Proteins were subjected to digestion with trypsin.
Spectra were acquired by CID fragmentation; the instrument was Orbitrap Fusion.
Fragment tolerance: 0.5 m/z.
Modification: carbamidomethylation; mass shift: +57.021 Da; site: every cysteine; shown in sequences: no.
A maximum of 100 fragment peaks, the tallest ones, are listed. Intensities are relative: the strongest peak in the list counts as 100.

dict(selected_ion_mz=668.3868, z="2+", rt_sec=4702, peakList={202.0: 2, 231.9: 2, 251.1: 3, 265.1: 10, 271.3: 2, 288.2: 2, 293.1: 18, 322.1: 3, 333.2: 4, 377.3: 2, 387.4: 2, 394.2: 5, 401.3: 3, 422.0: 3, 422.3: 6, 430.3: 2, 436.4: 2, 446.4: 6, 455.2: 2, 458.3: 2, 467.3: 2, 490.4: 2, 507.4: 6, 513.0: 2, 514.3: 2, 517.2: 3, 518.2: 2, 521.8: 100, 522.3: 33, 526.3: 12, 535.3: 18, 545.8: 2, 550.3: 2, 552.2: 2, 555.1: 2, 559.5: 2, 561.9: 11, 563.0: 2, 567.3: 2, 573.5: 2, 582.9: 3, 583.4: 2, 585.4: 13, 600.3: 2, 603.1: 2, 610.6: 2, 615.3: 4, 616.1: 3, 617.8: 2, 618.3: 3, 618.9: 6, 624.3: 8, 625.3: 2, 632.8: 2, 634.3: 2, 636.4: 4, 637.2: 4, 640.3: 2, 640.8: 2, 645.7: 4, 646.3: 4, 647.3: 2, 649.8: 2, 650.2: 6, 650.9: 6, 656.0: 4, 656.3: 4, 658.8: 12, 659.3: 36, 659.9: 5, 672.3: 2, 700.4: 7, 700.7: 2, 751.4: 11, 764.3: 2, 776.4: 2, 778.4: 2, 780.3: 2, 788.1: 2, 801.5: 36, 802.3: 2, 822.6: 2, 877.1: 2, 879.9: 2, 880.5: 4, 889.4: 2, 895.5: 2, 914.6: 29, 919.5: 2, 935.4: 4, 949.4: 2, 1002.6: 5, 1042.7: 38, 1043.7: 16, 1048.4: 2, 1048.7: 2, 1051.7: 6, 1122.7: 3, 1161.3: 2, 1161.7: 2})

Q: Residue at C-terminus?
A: It is arginine (R).

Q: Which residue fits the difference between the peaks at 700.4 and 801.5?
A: The step is 101.1; threonine (T) has residue mass 101.0 and matches it.

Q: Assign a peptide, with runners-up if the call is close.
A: VNAHLTDALLLR [99%]

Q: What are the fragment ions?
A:
  288.2 y(2)
  394.2 a(4)
  401.3 y(3)
  422.3 b(4)
  507.4 a(5)
  526.3 y(9)++
  535.3 b(5)
  561.9 y(10)++
  585.4 y(5)
  618.3 b(6)-H2O
  618.9 y(11)++
  636.4 b(6)
  659.3 p-H2O++
  700.4 y(6)
  751.4 b(7)
  801.5 y(7)
  914.6 y(8)
  935.4 b(9)
  1048.7 b(10)
  1051.7 y(9)
  1122.7 y(10)
  1161.7 b(11)